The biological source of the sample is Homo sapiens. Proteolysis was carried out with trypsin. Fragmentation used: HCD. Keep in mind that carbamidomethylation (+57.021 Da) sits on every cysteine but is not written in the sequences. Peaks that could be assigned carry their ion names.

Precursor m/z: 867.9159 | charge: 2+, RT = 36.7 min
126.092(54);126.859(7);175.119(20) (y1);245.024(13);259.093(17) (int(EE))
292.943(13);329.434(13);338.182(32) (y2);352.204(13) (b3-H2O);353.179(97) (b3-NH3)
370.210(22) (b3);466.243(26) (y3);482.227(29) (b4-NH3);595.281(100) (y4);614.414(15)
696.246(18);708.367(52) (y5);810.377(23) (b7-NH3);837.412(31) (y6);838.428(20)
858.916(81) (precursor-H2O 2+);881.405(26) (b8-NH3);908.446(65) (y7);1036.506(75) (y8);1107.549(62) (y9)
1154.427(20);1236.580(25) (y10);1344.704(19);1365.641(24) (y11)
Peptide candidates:
- [Acetyl]-QAKEEAQAEIEQYR [0.85]
- QAK[Acetyl]EEAQAEIEQYR [0.15]
These differ only in where the modification sits.
PTMs: acetylation on the N-terminus
Formula: C73H115N21O28
Calculated monoisotopic mass: 1733.8220 Da
Error: -2.8 ppm
Protein: V-type proton ATPase subunit G 1 (ATP6V1G1, O75348)
Protein positions: 35-48
Organism: Homo sapiens
Observed mass: 1733.817 Da
Stretches of unproven order: Q1-K3